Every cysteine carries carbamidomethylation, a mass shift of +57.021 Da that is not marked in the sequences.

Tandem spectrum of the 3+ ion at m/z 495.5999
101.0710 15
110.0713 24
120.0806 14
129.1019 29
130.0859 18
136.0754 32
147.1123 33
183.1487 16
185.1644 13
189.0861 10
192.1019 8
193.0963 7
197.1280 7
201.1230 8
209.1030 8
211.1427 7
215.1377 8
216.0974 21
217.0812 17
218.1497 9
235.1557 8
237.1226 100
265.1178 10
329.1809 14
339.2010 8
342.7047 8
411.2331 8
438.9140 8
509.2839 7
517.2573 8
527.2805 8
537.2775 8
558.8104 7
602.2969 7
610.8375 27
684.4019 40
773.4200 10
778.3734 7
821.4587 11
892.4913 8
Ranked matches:
1. TYSQLAHPIQQAK (near certain)
Mods: none; Molecular formula: C66H105N19O20; Theoretical neutral mass: 1483.7783 Da; Matched intensity: 75%; Backbone bonds with an ion: 6 of 12; Measured neutral mass: 1483.778 Da; Stretches of unproven order: T1-Y2, S3-L5, P8-Q11
Matched peaks: imm. Q = 101.0710, imm. H = 110.0713, y1-H2O = 129.1019, y1-NH3 = 130.0859, imm. Y = 136.0754, y1 = 147.1123, internal PI-CO = 183.1487, y2-NH3 = 201.1230, internal AH = 209.1030, internal PI = 211.1427, internal SQ = 216.0974, y2 = 218.1497, a2 = 237.1226, b2 = 265.1178, y3-NH3 = 329.1809, internal PIQ = 339.2010, y6²⁺ = 342.7047, y7²⁺ = 411.2331, y10-NH3²⁺ = 558.8104, y11²⁺ = 610.8375, y6 = 684.4019, y7 = 821.4587, y8 = 892.4913

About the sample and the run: The sample material stems from Homo sapiens. Recorded for this sample: material: colorectal tissue, microdissected cells (FFPE); clinical group: normal mucosa. Fragmented by HCD.